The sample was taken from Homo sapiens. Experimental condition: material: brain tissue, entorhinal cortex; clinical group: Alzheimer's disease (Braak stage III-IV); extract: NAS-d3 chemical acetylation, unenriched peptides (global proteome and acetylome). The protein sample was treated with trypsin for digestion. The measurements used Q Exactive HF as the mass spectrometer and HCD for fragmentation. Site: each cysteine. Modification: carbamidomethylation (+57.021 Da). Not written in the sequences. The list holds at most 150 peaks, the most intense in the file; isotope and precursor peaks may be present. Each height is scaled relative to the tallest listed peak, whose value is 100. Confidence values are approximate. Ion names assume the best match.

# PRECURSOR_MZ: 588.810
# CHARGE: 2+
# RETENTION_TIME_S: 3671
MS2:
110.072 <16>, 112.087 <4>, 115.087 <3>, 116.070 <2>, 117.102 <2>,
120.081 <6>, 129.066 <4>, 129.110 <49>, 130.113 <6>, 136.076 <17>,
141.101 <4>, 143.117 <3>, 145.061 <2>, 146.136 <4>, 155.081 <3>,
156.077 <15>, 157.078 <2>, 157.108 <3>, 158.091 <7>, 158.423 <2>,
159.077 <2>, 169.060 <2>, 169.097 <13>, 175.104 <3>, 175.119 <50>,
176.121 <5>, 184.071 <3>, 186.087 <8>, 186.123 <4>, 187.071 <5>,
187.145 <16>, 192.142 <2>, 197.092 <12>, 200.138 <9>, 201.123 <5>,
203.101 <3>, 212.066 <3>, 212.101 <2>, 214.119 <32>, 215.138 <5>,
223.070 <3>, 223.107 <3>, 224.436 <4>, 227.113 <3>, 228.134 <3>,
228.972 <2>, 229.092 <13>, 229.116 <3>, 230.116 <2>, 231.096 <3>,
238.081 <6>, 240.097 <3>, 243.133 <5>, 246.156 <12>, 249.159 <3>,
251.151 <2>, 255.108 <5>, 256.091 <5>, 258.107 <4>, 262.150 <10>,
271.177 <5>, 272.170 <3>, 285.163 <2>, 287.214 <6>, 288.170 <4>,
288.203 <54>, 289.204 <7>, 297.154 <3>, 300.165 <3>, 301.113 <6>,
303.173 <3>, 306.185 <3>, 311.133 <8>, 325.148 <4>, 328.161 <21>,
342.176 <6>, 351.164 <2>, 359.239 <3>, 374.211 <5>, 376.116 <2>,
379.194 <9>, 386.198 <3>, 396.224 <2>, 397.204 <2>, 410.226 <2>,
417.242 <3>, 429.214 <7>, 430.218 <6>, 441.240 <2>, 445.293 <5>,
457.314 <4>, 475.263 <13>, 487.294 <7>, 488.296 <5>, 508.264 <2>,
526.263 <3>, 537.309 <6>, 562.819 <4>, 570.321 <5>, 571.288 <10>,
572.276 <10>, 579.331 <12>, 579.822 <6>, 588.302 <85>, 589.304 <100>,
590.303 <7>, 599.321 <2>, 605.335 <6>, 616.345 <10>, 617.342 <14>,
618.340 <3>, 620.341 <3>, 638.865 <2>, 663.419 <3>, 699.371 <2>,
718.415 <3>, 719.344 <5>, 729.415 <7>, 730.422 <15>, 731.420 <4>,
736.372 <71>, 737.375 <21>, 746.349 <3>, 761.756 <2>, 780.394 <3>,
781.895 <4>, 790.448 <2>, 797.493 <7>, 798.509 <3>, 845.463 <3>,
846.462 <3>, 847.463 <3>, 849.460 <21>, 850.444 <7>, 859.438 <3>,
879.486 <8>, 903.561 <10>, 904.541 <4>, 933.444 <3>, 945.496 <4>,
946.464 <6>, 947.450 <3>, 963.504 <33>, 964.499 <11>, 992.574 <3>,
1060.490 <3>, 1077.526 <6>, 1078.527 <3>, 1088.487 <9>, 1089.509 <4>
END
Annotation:
imm(R-NH3): 112.087
imm(F): 120.081
y1-H2O: 157.108
y1-NH3: 158.091
y1: 175.119
y1 isotope: 176.121
a2: 186.123
b2-NH3: 197.092
b2: 214.119
y2: 246.156
a3: 300.165
b3-NH3: 311.133
b3: 328.161
int(NNL): 342.176
y3: 374.211
b4: 441.240
y4: 475.263
b5-NH3: 571.288
y5-NH3: 572.276
y6-NH3: 719.344
y6: 736.372
y6 isotope: 737.375
y7: 849.460
y8-H2O: 945.496
y8-NH3: 946.464
y8: 963.504
y8 isotope: 964.499
Ranked matches: {"VNNLFNTQAR": 0.99}
Mods: none
Chemical formula: C50H81N17O16
Theoretical neutral mass: 1175.6047 Da
Matched intensity: 31%
Neutral mass: 1175.605 Da